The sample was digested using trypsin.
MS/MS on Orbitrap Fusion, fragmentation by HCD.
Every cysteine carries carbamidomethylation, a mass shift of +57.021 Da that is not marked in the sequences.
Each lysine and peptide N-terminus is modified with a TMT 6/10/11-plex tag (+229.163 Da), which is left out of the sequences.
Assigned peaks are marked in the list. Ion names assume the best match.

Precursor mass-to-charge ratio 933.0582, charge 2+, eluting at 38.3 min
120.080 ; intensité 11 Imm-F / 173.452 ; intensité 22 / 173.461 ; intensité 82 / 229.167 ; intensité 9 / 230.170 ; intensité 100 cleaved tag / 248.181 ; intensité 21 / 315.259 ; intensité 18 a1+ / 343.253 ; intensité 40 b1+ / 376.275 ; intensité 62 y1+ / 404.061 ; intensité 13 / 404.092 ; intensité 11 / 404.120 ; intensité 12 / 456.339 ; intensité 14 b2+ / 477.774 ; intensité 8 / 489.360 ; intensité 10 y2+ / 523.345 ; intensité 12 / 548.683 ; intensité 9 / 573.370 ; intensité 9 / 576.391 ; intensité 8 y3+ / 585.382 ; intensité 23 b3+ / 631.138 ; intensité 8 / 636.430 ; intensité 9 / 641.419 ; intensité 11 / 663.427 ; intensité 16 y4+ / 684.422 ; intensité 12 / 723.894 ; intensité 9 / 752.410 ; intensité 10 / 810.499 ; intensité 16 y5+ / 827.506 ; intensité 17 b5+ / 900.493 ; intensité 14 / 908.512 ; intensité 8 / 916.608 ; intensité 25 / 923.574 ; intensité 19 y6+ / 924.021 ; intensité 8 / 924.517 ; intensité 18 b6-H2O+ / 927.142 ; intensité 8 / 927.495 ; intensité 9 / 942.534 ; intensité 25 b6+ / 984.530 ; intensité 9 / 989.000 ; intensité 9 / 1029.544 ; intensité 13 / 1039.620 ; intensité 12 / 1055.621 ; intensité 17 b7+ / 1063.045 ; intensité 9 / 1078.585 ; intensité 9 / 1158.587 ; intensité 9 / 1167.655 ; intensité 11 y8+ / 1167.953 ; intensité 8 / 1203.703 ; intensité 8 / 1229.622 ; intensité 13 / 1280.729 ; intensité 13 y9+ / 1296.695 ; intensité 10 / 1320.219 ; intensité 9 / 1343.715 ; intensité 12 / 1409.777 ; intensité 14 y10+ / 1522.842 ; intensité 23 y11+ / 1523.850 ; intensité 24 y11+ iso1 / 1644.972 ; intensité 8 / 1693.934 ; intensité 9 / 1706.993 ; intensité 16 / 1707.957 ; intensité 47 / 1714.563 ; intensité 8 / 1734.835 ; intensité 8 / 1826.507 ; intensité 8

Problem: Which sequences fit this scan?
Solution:
  ILEIEDLFSSLK	0.99

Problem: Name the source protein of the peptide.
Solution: Protein PALS1 (PALS1, Q8N3R9), residues 121 to 132.